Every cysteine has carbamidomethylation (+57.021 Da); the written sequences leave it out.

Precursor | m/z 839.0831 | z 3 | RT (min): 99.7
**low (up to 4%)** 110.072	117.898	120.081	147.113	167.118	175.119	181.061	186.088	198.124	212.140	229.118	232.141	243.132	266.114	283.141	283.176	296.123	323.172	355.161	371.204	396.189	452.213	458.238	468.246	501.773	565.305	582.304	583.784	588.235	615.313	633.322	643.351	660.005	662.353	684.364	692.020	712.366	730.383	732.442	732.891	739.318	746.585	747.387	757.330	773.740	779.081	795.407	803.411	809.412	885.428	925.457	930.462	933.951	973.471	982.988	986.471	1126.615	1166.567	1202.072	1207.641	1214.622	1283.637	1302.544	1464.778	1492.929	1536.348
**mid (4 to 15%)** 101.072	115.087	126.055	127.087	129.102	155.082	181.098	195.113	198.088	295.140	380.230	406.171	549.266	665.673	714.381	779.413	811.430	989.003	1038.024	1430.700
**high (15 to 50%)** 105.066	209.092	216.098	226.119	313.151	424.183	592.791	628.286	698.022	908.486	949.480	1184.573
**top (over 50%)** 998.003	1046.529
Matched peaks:
- 147.113: y1 +K
- 371.204: y3 +HS
- 628.286: y5 +PC
- 757.330: y6 +E
- 885.428: y7 +K
- 986.471: y8 +T
- 1184.573: y10 +PT
- 592.791: y10^2
- 1283.637: y11 +V
- 1430.700: y12 +F
- 949.480: y16^2
- 998.003: y17^2 +P
- 1046.529: y18^2 +P
- 209.092: b2 +(pyro)-QP
- 296.123: b3 +S
- 424.183: b4 +Q
- 129.102: y1-H2O
- 739.318: y6-H2O
- 1166.567: y10-H2O
- 583.784: y10-H2O^2
- 633.322: y11-H2O^2
- 989.003: y17-H2O^2
- 1038.024: y18-NH3^2
- 406.171: b4-H2O
- 181.098: a2
- 396.189: a4
- 167.118: int. PP-CO
- 195.113: int. PP
- 198.088: int. SQ-H2O
- 198.124: int. QP-CO
- 216.098: int. SQ
- 226.119: int. QP
- 243.132: int. EI
- 295.140: int. PSQ-H2O
- 313.151: int. PSQ
- 323.172: int. QPP
- 355.161: int. PQE
- 452.213: int. PPQE
- 468.246: int. PQEI
- 549.266: int. PPPQE
- 615.313: int. PQEIF
- 662.353: int. PPPQEI
- 712.366: int. PPQEIF
- 714.381: int. PQEIFV
- 101.072: imm. Q
- 110.072: imm. H
- 120.081: imm. F
Proposed sequence: (pyro)-QPSQPPPQEIFVPTTKEPCHSK (almost certain)
Calculated monoisotopic mass: 2514.2213 Da
Share of listed intensity explained: 70%
Bond coverage: 14 of 21
Source protein: Small proline-rich protein 3 (SPRR3, Q9UBC9)
Residues: 23-44
Precursor neutral mass: 2514.227 Da
Order taken from the database: Q1-P2, P7-I10, P13-T14, P18-C19, H20-S21

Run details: Organism: Homo sapiens. The sample: material: stimulated saliva; extract: LysC and trypsin digest; method: nano-LC C18 reversed phase, Q Exactive HF, top12 DDA HCD. enzyme=trypsin. MS2 fragmentation method: HCD.